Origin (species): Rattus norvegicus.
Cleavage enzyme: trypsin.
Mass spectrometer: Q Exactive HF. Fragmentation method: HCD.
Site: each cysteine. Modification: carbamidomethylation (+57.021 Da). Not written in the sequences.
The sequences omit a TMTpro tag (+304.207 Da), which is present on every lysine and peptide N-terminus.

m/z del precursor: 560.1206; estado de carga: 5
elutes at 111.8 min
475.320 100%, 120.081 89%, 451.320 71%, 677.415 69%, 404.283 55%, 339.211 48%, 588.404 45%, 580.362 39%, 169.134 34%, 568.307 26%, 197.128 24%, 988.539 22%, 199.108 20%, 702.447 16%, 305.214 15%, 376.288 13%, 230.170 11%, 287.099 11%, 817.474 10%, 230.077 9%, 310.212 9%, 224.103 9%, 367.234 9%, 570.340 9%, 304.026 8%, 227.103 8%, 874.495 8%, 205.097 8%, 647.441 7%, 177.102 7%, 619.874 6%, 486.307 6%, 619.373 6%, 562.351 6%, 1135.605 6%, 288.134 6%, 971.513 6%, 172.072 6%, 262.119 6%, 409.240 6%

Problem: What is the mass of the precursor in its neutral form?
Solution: Evaluating 5 × (m/z − 1.00728) gives 2795.567 Da.

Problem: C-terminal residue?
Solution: K, that is, lysine.

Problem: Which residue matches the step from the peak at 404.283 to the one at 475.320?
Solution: With a residue mass of 71.037, alanine (A) matches the gap of 71.037.

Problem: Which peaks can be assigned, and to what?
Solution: 451.320 y1 +K; 580.362 y2 +E; 677.415 y3 +P; 339.211 y3^2+; 404.283 b1 +V; 475.320 b2 +A; 588.404 b3 +L; 702.447 b4 +N; 817.474 b5 +D; 874.495 b6 +G; 988.539 b7 +N; 1135.605 b8 +F; 562.351 y2-H2O; 971.513 b7-NH3; 376.288 a1; 169.134 int(PV-CO); 172.072 int(GN); 177.102 int(GF-CO); 197.128 int(PV); 199.108 int(PE-CO); 205.097 int(GF); 227.103 int(PE); 230.077 int(ND); 262.119 int(NF); 287.099 int(NDG); 310.212 int(IPV); 367.234 int(PVLG); 120.081 immonium F; 305.214 intact tag

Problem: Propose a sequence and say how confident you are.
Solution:
1) VALNDGNFIPVLGFGTTVPEK - high, 99%

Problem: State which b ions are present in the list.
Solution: b1, b2, b3, b4, b5, b6, b7 and b8.

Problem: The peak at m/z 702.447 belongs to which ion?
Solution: The signal at m/z 702.447 corresponds to b4, namely the first 4 residues (VALN), charge 1+.

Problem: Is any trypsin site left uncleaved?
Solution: None present.

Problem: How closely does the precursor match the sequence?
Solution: Against the calculated m/z of 560.1216, the error is -1.9 ppm.